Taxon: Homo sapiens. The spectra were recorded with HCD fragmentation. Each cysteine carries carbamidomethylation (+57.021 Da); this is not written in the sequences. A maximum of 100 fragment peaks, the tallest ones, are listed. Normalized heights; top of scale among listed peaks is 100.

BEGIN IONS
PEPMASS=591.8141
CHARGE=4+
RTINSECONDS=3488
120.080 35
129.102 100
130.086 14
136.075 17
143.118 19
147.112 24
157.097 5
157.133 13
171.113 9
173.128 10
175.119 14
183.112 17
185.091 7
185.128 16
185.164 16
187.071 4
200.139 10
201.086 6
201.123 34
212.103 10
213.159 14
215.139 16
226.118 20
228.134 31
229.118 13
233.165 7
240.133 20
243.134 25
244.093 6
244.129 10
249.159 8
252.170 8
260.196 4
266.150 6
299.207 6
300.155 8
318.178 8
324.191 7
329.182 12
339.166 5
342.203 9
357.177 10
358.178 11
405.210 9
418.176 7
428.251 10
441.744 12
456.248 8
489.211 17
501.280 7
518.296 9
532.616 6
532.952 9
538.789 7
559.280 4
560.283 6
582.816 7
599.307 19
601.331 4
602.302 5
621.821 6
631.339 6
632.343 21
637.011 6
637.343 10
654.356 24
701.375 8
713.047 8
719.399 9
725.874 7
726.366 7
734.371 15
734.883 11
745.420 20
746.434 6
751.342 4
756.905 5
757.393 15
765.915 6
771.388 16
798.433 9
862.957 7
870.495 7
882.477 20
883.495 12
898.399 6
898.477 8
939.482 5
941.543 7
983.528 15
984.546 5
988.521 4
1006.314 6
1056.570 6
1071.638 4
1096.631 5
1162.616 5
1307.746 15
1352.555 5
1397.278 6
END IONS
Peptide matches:
  GGLEVLAEKCPNLTHLNLSGNK: 99%
Elemental formula: C101H170N30O33S | Precursor mass error: +0.2 ppm | Bond coverage: 17 of 21 | Organism: Homo sapiens | Observed mass: 2363.227 Da
Peak labels: 129.102 y1-H2O+, 130.086 y1-NH3+, 147.112 y1+, 200.139 a3+, 228.134 b3+, 244.129 y2-NH3+, 300.155 internal GLE, 318.178 y3+, 324.191 internal LEV-H2O, 329.182 a4+, 339.166 b4-H2O+, 342.203 internal LEV, 357.177 b4+, 405.210 y4+, 418.176 internal EKC, 428.251 a5+, 441.744 y8++, 456.248 b5+, 489.211 internal AEKC, 518.296 y5+, 532.616 y14+++, 532.952 y14+++ iso1, 599.307 y16+++, 632.343 y6+, 637.011 y17+++, 637.343 y17+++ iso1, 654.356 y12++, 713.047 y19+++, 734.371 y13++, 745.420 y7+, 798.433 y14++, 862.957 y15++, 882.477 y8+, 898.477 y16++, 983.528 y9+, 1096.631 y10+